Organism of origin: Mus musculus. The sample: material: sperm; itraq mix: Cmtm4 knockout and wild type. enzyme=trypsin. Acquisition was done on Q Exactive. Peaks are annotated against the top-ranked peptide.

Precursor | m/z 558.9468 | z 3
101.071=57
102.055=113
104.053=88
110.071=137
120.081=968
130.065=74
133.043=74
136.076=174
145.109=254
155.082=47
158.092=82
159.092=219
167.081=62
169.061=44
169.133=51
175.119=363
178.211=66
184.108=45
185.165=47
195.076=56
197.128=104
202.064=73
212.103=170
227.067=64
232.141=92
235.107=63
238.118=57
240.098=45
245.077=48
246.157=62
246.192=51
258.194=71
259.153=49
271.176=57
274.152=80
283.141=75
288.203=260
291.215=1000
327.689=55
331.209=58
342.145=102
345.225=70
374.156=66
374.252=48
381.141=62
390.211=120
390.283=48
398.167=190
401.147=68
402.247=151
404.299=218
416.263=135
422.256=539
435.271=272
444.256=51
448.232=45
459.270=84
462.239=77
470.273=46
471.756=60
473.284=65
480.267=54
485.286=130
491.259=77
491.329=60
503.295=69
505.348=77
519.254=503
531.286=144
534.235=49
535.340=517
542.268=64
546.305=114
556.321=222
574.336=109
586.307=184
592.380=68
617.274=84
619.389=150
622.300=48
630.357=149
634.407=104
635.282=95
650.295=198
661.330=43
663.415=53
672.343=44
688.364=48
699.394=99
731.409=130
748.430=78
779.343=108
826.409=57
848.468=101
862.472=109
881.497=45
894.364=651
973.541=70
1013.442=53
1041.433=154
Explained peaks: 291.22: y1; 422.26: y2; 535.34: y3; 634.41: y4; 232.14: b1; 390.21: b3; 519.25: b4; 650.30: b5; 779.34: b6; 894.36: b7; 1041.43: b8; 491.26: a4; 622.30: a5; 1013.44: a8; 102.06: immonium E; 104.05: immonium M; 120.08: immonium F; 145.11: tag ion
Rank 1: (+144.10)-SSAEMEDFVLMK(+144.10)
Posterior probability: 0.99
Close rivals: nothing close
Chemical formula: C67[13C]6H119N15[15N]2O23S2
Mass error: -3.7 ppm
Share of listed intensity explained: 42%
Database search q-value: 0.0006
Protein: Golgb1 protein (Golgb1, B2RWW2)
Location: 181-192
Order not fixed by the main ion series: S2-A3